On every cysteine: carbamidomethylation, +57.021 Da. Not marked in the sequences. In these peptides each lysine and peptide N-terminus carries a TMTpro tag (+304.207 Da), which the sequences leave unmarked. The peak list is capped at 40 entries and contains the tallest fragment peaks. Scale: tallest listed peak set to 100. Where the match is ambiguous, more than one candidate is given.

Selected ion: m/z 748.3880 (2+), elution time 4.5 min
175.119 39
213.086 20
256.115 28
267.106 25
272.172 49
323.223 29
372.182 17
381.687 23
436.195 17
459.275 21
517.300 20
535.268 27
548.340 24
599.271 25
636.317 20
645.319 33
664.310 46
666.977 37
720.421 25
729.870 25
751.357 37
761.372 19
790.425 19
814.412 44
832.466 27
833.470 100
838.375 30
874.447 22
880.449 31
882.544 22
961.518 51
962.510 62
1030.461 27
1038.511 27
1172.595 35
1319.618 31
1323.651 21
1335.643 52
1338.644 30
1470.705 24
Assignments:
175.119  y1
535.268  b2
636.317  a3
664.310  b3
761.372  b4
832.466  y7
874.447  b5
961.518  y8
Shortlist:
1. DDEPLYIGNR (confidence 99%)
Calculated mass: 1494.7639 Da
Error: -1.6 ppm
Bond coverage: 5 of 9
Source protein: Neurofascin (NFASC, O94856)
Taxon: Homo sapiens
Order not shown by the fragments: D1-D2, Y6-N9

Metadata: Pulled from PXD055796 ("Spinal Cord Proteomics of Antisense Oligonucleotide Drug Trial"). The sample originates from Homo sapiens. Recorded for this sample: run type: fraction series; material: spinal cord tissue; extract: high-pH reversed-phase peptide fraction; fraction: 43. The protease used was trypsin. Fragment spectra were generated by HCD and measured on Orbitrap Astral.